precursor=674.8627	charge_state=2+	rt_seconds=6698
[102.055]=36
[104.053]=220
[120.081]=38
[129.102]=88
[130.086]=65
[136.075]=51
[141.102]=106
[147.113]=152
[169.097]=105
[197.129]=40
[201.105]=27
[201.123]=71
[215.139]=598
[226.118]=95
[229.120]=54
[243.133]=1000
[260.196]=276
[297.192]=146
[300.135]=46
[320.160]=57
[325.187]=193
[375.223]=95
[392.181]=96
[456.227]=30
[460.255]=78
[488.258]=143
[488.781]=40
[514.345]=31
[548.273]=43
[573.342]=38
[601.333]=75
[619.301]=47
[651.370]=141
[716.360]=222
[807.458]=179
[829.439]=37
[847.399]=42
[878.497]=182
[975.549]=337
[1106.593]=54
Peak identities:
102.055,Imm-E
104.053,Imm-M
129.102,y1-H2O
130.086,y1-NH3
136.075,Imm-Y
141.102,int(PA-CO)
147.113,y1
169.097,int(PA)
201.123,int(ID-CO)
215.139,a2
226.118,int(PAG)
229.120,int(ID)
243.133,b2
260.196,y2
300.135,int(MPA)
320.160,int(GVY)
325.187,int(PAGV)
375.223,y3
392.181,int(YID)
601.333,int(PAGVYI)
651.370,y5
807.458,y7
878.497,y8
975.549,y9
1106.593,y10
Call: IEMPAGVYIDIK (prob. 0.60); LEMPAGVYIDIK (prob. 0.35)
The sequence fits with Ile and with Leu.
Measured neutral mass: 1347.711 Da

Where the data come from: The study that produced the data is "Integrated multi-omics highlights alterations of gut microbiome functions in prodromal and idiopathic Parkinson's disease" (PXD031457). Recorded for this sample: organism: human gut metagenome; material: feces; clinical group: idiopathic REM sleep behaviour disorder. Enzyme: trypsin. The mass spectrometer used for acquisition was Q Exactive HF.